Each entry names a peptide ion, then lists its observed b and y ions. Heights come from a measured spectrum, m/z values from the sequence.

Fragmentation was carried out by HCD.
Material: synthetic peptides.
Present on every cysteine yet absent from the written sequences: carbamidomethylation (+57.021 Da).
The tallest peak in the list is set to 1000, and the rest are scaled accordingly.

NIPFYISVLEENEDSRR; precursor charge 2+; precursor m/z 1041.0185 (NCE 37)
175.119;812 "y1"
228.134;348 "b2"
325.187;127 "b3"
418.252;510 "y3"
635.319;76 "b5"
723.863;127 "y12++"
805.394;186 "y13++"
878.929;80 "y14++"
905.407;82 "y7"
927.455;1000 "y15++"
1333.634;116 "y11"
1446.718;73 "y12"

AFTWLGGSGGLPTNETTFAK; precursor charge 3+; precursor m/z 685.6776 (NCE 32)
147.113;375 "y1"
183.113;125 "y3++"
218.150;337 "y2"
219.113;354 "b2"
320.160;338 "b3"
504.753;1000 "y9++"
619.324;113 "b5"
810.399;332 "y7"
877.420;92 "b9"
911.447;209 "y8"
934.442;175 "b10"
1008.500;735 "y9"
1047.526;103 "b11"

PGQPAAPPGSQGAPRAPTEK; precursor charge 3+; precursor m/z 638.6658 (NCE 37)
147.113;69 "y1"
155.081;68 "b2"
283.140;256 "b3"
380.193;25 "b4"
451.230;20 "b5"
522.267;34 "b6"
571.302;22 "y11++"
648.339;217 "y13++"
696.865;1000 "y14++"
732.384;21 "y15++"
798.447;105 "y7"
869.484;19 "y8"
926.505;62 "y9"
1054.564;21 "y10"
1198.617;22 "y12"
1295.670;133 "y13"
1392.723;42 "y14"

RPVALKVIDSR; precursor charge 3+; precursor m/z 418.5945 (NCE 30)
175.119;71 "y1"
212.637;2 "b4++"
245.635;15 "y4++"
254.161;12 "b2"
262.151;1000 "y2"
269.179;4 "b5++"
295.169;33 "y5++"
333.227;24 "b6++"
353.230;66 "b3"
359.216;70 "y6++"
377.178;340 "y3"
382.761;300 "b7++"
415.758;9 "y7++"
424.267;336 "b4"
439.303;26 "b8++"
451.277;4 "y8++"
490.262;644 "y4"
496.816;82 "b9++"
500.811;4 "y9++"
537.351;626 "b5"
549.338;25 "y10++"
589.330;538 "y5"
665.446;321 "b6"
717.425;88 "y6"
764.514;27 "b7"
830.509;7 "y7"
901.547;6 "y8"

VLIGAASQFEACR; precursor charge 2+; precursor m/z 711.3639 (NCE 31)
175.119;214 "y1"
213.160;877 "b2"
326.244;41 "b3"
335.150;62 "y2"
383.265;74 "b4"
406.187;172 "y3"
454.302;26 "b5"
525.340;32 "b6"
535.229;139 "y4"
605.288;132 "y11++"
682.298;311 "y5"
810.356;215 "y6"
897.388;618 "y7"
968.425;525 "y8"
1039.463;196 "y9"
1096.484;1000 "y10"
1209.568;398 "y11"

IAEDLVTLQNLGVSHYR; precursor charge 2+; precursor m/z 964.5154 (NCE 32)
175.119;168 "y1"
185.128;180 "b2"
338.182;98 "y2"
429.198;529 "b4"
475.241;141 "y3"
542.282;186 "b5"
562.273;300 "y4"
641.350;77 "b6"
644.344;80 "y11++"
661.342;104 "y5"
718.363;343 "y6"
742.398;122 "b7"
831.447;149 "y7"
945.490;356 "y8"
1073.549;601 "y9"
1186.633;394 "y10"
1287.680;1000 "y11"
1386.749;406 "y12"
1499.833;97 "y13"